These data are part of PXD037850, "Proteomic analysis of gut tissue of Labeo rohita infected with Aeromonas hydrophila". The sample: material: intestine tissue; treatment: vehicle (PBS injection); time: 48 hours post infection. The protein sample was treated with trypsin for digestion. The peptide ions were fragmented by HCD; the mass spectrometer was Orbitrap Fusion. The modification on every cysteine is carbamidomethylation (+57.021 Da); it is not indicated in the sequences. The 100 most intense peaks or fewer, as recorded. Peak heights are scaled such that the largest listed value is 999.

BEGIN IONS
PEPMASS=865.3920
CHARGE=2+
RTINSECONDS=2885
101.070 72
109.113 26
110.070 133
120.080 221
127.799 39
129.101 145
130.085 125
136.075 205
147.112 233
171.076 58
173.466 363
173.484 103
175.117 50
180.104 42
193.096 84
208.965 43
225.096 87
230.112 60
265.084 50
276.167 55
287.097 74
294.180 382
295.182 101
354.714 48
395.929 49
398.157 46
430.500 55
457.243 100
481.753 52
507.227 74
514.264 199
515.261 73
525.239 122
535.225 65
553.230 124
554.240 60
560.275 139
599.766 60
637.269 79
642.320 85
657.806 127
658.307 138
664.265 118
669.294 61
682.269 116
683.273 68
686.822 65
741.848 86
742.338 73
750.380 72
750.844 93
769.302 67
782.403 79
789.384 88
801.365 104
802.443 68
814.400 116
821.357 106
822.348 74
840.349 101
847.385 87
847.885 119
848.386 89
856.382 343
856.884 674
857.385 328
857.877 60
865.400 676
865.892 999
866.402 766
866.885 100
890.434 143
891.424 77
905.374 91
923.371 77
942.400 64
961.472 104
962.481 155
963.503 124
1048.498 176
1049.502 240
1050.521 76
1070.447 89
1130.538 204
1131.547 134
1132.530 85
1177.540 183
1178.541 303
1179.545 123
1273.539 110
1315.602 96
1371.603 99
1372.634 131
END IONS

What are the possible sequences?
ETQGHESATFQGYFK
ID confidence: confident

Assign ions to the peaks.
147.112 [y1 +K]; 294.180 [y2 +F]; 457.243 [y3 +Y]; 514.264 [y4 +G]; 642.320 [y5 +Q]; 789.384 [y6 +F]; 890.434 [y7 +T]; 961.472 [y8 +A]; 1048.498 [y9 +S]; 1177.540 [y10 +E]; 657.806 [y11 2+ +H]; 1371.603 [y12 +G]; 553.230 [b5]; 682.269 [b6 +E]; 769.302 [b7 +S]; 840.349 [b8 +A]; 1273.539 [b12]; 637.269 [b12 2+]; 129.101 [y1-H2O]; 130.085 [y1-NH3]; 276.167 [y2-H2O]; 398.157 [b4-H2O]; 535.225 [b5-H2O]; 664.265 [b6-H2O]; 822.348 [b8-H2O]; 923.371 [b9-H2O]; 1070.447 [b10-H2O]; 599.766 [b11-H2O 2+]; 525.239 [a5]; 856.382 [prec-H2O 2+]; 856.884 [prec-NH3 2+]; 230.112 [internal TQ]; 101.070 [immonium Q]; 110.070 [immonium H]; 120.080 [immonium F]; 136.075 [immonium Y]; 295.182 [y2 M+1]; 658.307 [y11 2+ M+1]; 683.273 [b6 M+1]; 857.385 [prec-NH3 2+ M+1]

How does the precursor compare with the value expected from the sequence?
From the calculated m/z, 865.3945, an error of -2.8 ppm follows.

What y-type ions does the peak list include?
y1, y2, y3, y4, y5, y6, y7, y8, y9, y10, y11 and y12.

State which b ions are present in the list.
b5, b6, b7, b8 and b12.